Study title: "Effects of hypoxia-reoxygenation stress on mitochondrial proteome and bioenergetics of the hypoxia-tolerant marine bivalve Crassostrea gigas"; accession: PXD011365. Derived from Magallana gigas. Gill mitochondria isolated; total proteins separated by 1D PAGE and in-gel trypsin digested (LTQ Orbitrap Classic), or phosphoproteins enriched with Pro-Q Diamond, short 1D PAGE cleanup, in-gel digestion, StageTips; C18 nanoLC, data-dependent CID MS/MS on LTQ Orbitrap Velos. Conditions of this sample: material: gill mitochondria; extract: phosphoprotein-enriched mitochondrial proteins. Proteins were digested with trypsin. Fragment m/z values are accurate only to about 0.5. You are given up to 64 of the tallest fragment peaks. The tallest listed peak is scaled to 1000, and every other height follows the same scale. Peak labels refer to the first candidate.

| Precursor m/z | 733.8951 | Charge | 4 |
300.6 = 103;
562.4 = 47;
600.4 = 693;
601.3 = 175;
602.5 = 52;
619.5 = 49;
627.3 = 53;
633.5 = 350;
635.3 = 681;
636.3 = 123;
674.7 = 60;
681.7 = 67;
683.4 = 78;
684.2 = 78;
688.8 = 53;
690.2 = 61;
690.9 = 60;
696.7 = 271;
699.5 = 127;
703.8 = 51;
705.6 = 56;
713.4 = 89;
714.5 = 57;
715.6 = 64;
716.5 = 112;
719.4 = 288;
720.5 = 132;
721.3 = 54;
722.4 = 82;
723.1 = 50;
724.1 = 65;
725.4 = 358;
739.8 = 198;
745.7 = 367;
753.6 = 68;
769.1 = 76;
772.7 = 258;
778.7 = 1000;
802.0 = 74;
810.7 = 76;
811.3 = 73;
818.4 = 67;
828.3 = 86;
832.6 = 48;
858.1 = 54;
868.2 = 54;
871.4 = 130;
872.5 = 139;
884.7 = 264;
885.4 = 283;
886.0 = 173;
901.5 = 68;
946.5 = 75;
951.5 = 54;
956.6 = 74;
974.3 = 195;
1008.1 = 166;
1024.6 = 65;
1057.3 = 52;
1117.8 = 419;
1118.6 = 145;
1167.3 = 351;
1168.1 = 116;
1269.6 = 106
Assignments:
y6²⁺ 300.6
y6 600.4
y6 isotope 601.3
y21³⁺ or b21-H2O³⁺ 696.7
y7 or y14²⁺ 699.5
y22³⁺ 725.4
b22³⁺ 745.7
b23³⁺ 778.7
y8 828.3
b26³⁺ 872.5
y9 885.4
b19²⁺ 974.3
b22²⁺ 1117.8
b23²⁺ 1167.3
Interpretation: RPTPPIPSPVVVSAHPDAQTGEVPIASGR (90%)
Theoretical neutral mass: 2931.5567 Da; Precursor mass error: -1.8 ppm; Bonds covered: 7 of 28; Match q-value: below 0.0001; Protein match: WH1 domain-containing protein (A0A8W8HSM0); Location: 22-50; Taxon: Magallana gigas; Measured neutral mass: 2931.551 Da